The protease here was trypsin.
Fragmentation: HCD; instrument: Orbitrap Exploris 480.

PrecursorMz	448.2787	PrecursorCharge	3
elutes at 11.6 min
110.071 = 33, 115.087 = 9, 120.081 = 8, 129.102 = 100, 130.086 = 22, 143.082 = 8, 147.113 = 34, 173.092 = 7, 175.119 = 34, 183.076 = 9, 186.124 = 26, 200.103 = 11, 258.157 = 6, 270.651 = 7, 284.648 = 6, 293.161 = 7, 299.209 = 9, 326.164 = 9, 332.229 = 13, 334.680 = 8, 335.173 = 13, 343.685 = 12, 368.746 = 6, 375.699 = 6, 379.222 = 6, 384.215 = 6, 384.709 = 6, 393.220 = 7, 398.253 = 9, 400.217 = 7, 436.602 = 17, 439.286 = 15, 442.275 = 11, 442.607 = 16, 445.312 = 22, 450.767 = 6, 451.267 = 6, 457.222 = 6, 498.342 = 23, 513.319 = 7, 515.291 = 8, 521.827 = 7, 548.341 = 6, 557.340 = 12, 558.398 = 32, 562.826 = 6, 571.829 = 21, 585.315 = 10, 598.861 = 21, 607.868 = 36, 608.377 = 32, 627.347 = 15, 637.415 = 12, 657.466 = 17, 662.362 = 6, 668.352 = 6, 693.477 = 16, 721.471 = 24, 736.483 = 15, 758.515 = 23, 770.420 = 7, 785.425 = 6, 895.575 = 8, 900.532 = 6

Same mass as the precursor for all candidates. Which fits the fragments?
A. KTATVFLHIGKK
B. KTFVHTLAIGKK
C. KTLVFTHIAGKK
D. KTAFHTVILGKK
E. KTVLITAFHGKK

The answer is D, KTAFHTVILGKK.

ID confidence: 99%
Assigned peaks: 110.07 = immonium H | 120.08 = immonium F | 129.10 = y1-H2O | 130.09 = y1-NH3 | 147.11 = y1 | 173.09 = internal TA | 186.12 = internal GK | 284.65 = b5-NH3++ | 293.16 = b5++ | 299.21 = internal LGK | 332.23 = y3 | 334.68 = b6-H2O++ | 335.17 = b6-NH3++ | 343.69 = b6++ | 384.22 = b7-H2O++ | 384.71 = b7-NH3++ | 393.22 = b7++ | 439.29 = y8-H2O++ | 442.28 = precursor-H2O+++ | 442.61 = precursor-NH3+++ | 445.31 = y4 | 451.27 = internal HTVI | 457.22 = internal TAFH | 521.83 = y9++ | 548.34 = y10-H2O++ | 557.34 = y10++ | 558.40 = y5 | 585.32 = b5 | 598.86 = b11++ | 607.87 = y11++ | 657.47 = y6 | 668.35 = b6-H2O | 758.52 = y7 | 785.43 = b7 | 895.58 = y8